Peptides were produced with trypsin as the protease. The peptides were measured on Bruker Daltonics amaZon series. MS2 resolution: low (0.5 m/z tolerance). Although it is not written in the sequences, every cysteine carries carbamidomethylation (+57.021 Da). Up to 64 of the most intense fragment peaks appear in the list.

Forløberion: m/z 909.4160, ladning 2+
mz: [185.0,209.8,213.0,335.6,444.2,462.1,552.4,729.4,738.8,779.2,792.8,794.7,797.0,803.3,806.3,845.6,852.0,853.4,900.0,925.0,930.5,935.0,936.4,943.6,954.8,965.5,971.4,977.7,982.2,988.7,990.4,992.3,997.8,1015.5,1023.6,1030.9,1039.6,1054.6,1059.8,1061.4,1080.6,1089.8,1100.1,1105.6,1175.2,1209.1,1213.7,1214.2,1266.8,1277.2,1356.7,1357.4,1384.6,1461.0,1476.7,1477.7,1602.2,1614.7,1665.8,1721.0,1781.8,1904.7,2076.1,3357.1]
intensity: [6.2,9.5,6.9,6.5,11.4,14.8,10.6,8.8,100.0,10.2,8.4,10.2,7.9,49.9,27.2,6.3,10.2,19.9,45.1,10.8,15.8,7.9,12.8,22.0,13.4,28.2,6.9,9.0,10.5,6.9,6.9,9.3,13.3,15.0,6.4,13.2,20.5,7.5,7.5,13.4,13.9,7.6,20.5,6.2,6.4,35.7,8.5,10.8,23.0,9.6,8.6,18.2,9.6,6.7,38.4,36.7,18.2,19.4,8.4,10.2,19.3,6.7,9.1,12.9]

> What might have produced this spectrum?
#1 VIEPIWDWWMEEGK: near certain, 99%

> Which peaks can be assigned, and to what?
m/z 185.0: a2
m/z 213.0: b2
m/z 444.2: y4-H2O
m/z 462.1: y4
m/z 552.4: b5
m/z 738.8: y11++
m/z 779.2: y6
m/z 803.3: y12++
m/z 853.4: b7
m/z 900.0: p-H2O++
m/z 965.5: y7
m/z 1039.6: b8
m/z 1080.6: y8
m/z 1266.8: y9
m/z 1356.7: b10
m/z 1476.7: y11
m/z 1477.7: y11 13C
m/z 1614.7: b12

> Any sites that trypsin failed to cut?
None were missed.

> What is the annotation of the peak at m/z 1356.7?
m/z 1356.7 is labelled b10, which refers to the first 10 residues (VIEPIWDWWM), charge 1+.

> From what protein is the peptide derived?
Sulfite reductase, dissimilatory-type, subunit alpha (dsrA, A0A975GRQ8), residues 362 to 375.

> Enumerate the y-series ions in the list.
y4, y6, y7, y8, y9, y11 and y12.